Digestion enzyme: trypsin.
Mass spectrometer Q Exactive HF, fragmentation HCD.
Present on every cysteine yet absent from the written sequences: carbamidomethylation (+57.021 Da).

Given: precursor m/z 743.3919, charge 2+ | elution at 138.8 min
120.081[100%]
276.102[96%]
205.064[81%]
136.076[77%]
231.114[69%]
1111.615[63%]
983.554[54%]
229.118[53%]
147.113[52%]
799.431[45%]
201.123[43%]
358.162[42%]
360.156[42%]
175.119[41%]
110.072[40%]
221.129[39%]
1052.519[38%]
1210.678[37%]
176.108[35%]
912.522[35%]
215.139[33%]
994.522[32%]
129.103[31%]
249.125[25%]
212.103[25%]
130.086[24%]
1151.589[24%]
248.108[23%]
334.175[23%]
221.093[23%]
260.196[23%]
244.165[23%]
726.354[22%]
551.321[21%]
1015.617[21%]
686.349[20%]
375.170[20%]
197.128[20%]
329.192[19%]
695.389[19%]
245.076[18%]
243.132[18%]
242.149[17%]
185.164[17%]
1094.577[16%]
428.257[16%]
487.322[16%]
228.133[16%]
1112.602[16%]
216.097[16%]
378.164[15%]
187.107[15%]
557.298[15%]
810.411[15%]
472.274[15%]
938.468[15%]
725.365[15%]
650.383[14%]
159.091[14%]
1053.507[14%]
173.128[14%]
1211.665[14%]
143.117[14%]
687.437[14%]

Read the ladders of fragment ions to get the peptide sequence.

The precursor ion (m/z 743.3919, charge 2+) has a neutral mass of 1484.769 Da.

y series, C-terminal end first, starting from the mass of water plus a proton (19.018):
y1 175.119: +156.101 = R
y3 329.192: +154.073 = possibly G + P
y4 428.257: +99.065 = V
y5 557.298: +129.041 = E
y6 686.349: +129.051 = E
y7 799.431: +113.082 = L/I
y8 912.522: +113.091 = L/I
y9 983.554: +71.032 = A
y10 1111.615: +128.061 = Q
y11 1210.678: +99.063 = V
Between the last y ion and the whole peptide (MH+): 275.10 = possibly M(+15.99) + Q

b series, read from the N-terminus, beginning at a proton (1.007):
b2 205.064: +204.057 = possibly G + M(+15.99)
b3 276.102: +71.038 = A
b4 375.170: +99.068 = V

Result: {204.057}AVQALLEEV{154.073}R, incomplete where a mass is shown. Mass does not tell L from I, so L stands for either.

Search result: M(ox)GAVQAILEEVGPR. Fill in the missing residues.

- M(ox)G: calculated 204.057, observed 204.057
- GP: calculated 154.074, observed 154.073
Total: 1484.766 Da calculated, 1484.769 Da from the precursor.

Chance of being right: 0.99
Ions assigned: 175.12 [y1]; 205.06 [b2]; 212.10 [b3-CH4SO]; 228.13 [int GAV]; 248.11 [a3]; 276.10 [b3]; 329.19 [y3]; 375.17 [b4]; 428.26 [y4]; 557.30 [y5]; 686.35 [y6]; 799.43 [y7]; 912.52 [y8]; 983.55 [y9]; 994.52 [b10-CH4SO]; 1094.58 [y10-NH3]; 1111.62 [y10]; 1210.68 [y11]
Apparently also in the isolation window: IDELSQLTVVQLK, charge 2, m/z 743.43; its peaks: 147.11 [y1]; 229.12 [b2]; 260.20 [y2]; 358.16 [b3]; 487.32 [y4]; 687.44 [y6]; 1015.62 [y9]